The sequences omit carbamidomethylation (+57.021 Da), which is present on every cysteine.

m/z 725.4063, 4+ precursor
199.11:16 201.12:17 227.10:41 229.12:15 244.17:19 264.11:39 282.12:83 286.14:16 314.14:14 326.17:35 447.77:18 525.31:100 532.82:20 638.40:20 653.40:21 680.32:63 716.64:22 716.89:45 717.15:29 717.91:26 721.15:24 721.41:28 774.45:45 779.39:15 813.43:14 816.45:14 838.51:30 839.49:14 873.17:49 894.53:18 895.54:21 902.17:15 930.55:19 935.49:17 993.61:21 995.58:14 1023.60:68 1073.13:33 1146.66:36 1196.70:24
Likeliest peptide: GHSPEVFVGEALKLEQLGIPAGQLRPR
Estimated probability: 0.90
Mods: none; Precursor mass error: +2.9 ppm; Explained intensity: 57%; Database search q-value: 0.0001; Taxon: Myxococcus xanthus; Precursor neutral mass: 2897.596 Da; Order not shown by the fragments: G1-H2, P4-V6, G9-E10, A11-L12, E15-L17, G18-I19, P20-R27
Matched peaks:
199.11 16 PE-CO internal
201.12 17 EV-CO internal
227.10 41 PE internal
229.12 15 EV internal
244.17 19 none
264.11 39 b3-H2O
282.12 83 b3
286.14 16 VGE internal
314.14 14 SPE internal
326.17 35 PEV internal
447.77 18 y8^2
525.31 100 none
532.82 20 y10^2
638.40 20 none
653.40 21 none
680.32 63 none
716.64 22 none
716.89 45 none
717.15 29 none
717.91 26 y13^2
721.15 24 p-NH3^4
721.41 28 none
774.45 45 y14^2
779.39 15 none
813.43 14 none
816.45 14 none
838.51 30 y15^2
839.49 14 none
873.17 49 y24^3
894.53 18 y8
895.54 21 none
902.17 15 y25^3
930.55 19 y17^2
935.49 17 none
993.61 21 none
995.58 14 none
1023.60 68 y19^2
1073.13 33 y20^2
1146.66 36 y21^2
1196.70 24 none

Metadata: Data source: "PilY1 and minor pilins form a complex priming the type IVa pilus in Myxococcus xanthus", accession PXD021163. Sample origin: Myxococcus xanthus DK 1622. Digestion of the proteins employed trypsin. Mass spectrometer: Q Exactive.